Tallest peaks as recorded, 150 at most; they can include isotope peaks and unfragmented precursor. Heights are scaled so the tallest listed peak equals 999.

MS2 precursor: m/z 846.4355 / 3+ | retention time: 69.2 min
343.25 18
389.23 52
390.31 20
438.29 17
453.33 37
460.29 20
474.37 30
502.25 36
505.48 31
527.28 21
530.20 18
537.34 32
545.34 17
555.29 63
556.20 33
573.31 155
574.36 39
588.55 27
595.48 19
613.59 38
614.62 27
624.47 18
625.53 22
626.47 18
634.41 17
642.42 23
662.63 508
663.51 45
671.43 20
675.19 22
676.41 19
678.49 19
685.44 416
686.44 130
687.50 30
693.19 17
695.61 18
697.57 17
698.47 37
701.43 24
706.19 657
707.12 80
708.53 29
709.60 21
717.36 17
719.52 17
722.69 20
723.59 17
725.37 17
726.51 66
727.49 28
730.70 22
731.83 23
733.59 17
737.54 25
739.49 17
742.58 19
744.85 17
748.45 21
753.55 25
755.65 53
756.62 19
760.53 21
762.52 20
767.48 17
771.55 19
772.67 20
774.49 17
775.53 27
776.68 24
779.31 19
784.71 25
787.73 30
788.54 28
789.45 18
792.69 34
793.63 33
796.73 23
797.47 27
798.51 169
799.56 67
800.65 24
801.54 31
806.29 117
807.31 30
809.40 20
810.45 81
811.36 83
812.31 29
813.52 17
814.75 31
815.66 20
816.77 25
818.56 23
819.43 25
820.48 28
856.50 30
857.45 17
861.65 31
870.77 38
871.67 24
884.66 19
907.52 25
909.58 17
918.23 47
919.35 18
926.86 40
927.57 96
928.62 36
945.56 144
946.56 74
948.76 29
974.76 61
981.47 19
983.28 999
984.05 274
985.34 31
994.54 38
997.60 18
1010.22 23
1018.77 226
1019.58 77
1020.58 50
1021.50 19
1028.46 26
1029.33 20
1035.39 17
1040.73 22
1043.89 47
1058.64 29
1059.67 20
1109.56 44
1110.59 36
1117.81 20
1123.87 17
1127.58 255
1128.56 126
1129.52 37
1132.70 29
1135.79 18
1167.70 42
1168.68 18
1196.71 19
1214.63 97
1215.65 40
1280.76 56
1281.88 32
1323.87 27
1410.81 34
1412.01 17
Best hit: SWDIAPGEATVSPPAIFLPGQLDR - 0.99
Chemical formula: C116H177N29O35
Theoretical neutral mass: 2536.2962 Da
Share of listed intensity explained: 57%
Cleavages seen: 13 of 23
Protein match: Glycosyltransferase 61 catalytic domain-containing protein (PP_3440, Q88HC0)
Residues: 47-70
Taxon: Pseudomonas putida
Neutral mass: 2536.285 Da
Order not fixed by the main ion series: S1-W2, P6-E8, P13-A15, P19-R24
Assigned peaks:
m/z 389.23: b3
m/z 502.25: b4
m/z 555.29: b5-H2O
m/z 573.31: b5
m/z 574.36: b5 isotope
m/z 662.63: y12^2+
m/z 685.44: y6
m/z 686.44: y6 isotope
m/z 706.19: y13^2+
m/z 798.51: y7
m/z 799.56: y7 isotope
m/z 806.29: y15^2+
m/z 856.50: b8
m/z 857.45: b8 isotope
m/z 945.56: y8
m/z 946.56: y8 isotope
m/z 983.28: y19^2+
m/z 1018.77: y20^2+
m/z 1028.46: b10
m/z 1029.33: b10 isotope
m/z 1058.64: y9
m/z 1059.67: y9 isotope
m/z 1109.56: b11-H2O
m/z 1110.59: b11-H2O isotope
m/z 1127.58: b11
m/z 1128.56: b11 isotope
m/z 1132.70: y22^2+
m/z 1214.63: b12
m/z 1215.65: b12 isotope
m/z 1323.87: y12
m/z 1410.81: y13
m/z 1412.01: y13 isotope

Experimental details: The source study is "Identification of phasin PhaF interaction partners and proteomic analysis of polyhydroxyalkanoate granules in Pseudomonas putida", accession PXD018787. Source species: Pseudomonas putida KT2440. Conditions of this sample: strain: KT2440; material: PHA granules; medium: M63 nitrogen-limited minimal medium with 15 mM sodium octanoate; time: 24 hours; extract: sucrose gradient granule isolation. The proteins underwent trypsin digestion. For these measurements the instrument was LTQ Orbitrap Velos and fragmentation was done by CID. Low-resolution MS/MS; allow 0.5 m/z on fragment masses.